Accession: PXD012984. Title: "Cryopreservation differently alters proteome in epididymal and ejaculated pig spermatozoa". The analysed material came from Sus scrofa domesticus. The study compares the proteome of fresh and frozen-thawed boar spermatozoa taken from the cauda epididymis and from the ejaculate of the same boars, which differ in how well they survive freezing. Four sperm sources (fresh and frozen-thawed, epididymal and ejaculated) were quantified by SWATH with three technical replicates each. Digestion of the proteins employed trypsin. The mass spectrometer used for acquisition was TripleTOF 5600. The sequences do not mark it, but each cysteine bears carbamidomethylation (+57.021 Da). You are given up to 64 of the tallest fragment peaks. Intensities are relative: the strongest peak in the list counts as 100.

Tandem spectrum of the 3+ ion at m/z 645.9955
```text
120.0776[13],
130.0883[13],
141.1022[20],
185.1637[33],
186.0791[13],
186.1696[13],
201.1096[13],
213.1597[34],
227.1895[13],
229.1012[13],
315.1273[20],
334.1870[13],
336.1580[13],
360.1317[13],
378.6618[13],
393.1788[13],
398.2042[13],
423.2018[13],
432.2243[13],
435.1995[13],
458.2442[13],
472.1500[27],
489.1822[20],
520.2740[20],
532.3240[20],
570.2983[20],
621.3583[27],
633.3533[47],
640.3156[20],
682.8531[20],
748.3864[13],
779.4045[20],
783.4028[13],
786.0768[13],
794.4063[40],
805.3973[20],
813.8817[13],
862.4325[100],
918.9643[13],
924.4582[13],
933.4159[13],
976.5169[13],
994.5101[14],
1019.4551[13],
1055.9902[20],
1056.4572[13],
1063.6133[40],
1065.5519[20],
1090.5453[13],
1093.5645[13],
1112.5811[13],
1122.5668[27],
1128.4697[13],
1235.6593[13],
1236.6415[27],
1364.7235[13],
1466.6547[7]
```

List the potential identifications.
VLNNMEIGASLFDKEGAK - 90%

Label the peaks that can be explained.
130.09 is y1-NH3; 185.16 is a2; 213.16 is b2; 360.13 is NNM internal; 640.32 is precursor-NH3+++; 682.85 is y13++; 748.39 is y14++; 794.41 is y7; 805.40 is y15++; 862.43 is y16++; 918.96 is y17++; 924.46 is b9-H2O; 976.52 is y9-H2O; 994.51 is y9; 1065.55 is y10; 1122.57 is y11; 1235.66 is y12; 1364.72 is y13

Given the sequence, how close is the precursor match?
The m/z calculates to 645.9997, so the error is -6.4 ppm.

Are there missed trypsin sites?
1 left uncut: after K14.